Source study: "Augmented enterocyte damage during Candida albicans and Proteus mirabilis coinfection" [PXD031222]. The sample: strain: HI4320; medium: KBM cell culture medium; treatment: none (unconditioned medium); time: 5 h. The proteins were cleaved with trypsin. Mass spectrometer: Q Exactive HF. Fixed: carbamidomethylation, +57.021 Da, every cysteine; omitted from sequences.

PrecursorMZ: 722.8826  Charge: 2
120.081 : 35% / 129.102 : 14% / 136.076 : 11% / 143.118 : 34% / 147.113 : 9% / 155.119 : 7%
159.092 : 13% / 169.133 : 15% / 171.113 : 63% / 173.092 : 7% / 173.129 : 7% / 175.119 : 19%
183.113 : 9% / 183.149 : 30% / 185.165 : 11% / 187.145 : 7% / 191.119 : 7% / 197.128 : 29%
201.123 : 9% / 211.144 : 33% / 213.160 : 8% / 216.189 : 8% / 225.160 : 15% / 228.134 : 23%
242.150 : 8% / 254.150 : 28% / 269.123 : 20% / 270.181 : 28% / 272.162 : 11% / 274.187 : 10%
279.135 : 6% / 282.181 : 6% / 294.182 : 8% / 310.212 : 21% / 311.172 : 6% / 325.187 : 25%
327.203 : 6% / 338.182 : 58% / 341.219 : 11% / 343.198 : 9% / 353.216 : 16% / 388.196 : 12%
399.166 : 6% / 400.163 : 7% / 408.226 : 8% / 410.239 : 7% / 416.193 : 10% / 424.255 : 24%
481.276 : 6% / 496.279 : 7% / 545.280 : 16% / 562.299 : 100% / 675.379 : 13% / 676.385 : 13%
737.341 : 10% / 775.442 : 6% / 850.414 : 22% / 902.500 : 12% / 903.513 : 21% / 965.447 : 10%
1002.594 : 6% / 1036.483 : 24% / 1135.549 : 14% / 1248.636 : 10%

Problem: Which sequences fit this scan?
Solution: VPLVADIHFDYR, probability 0.99

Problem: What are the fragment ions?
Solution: 175.119 -> y(1), 338.182 -> y(2), 737.341 -> y(5), 850.414 -> y(6), 965.447 -> y(7), 1036.483 -> y(8), 1135.549 -> y(9), 1248.636 -> y(10), 197.128 -> b(2), 310.212 -> b(3), 169.133 -> a(2), 400.163 -> HFD internal, 496.279 -> PLVAD internal, 120.081 -> imm. F, 136.076 -> imm. Y
Probably co-isolated: VAVATVGAVLPGNFK (2+), giving 147.113 -> y(1), 171.113 -> b(2), 270.181 -> b(3), 294.182 -> y(2), 341.219 -> b(4), 408.226 -> y(3), 562.299 -> y(5), 675.379 -> y(6)